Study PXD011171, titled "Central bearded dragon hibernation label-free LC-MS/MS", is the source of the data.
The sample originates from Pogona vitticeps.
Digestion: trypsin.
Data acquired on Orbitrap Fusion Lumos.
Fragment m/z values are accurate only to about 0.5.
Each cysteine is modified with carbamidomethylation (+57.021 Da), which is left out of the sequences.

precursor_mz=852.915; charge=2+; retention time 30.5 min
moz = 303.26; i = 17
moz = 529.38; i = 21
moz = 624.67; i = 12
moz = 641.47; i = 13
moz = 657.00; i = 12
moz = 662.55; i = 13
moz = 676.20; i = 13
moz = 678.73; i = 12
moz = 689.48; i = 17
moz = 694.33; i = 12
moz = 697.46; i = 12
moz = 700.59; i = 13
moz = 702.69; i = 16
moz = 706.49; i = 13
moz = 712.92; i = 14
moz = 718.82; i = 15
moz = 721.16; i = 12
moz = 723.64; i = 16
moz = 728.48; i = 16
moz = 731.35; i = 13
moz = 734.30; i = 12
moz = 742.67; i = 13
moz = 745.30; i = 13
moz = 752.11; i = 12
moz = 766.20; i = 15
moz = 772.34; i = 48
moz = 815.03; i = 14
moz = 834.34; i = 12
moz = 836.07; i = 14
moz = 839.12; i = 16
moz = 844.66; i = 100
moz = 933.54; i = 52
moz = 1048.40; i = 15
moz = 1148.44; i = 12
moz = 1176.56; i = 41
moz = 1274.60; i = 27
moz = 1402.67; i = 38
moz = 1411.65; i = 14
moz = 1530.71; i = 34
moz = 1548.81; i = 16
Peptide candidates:
1) RHHPEDFQEPEKR (0.99)
Modifications: none
Monoisotopic mass: 1703.8128 Da
Explained intensity: 44%
From protein: NADH dehydrogenase [ubiquinone] 1 subunit C2 (NDUFC2, A0A6J0V4Y8)
Organism: Pogona vitticeps
Neutral mass: 1703.815 Da
Identified fragments: y2+ = 303.26, y4+ = 529.38, y11-H2O++ = 697.46, y11++ = 706.49, b6+ = 772.34, y7+ = 933.54, y8+ = 1048.40, b9+ = 1176.56, y10+ = 1274.60, b11+ = 1402.67, y11+ = 1411.65, b12+ = 1530.71, y12+ = 1548.81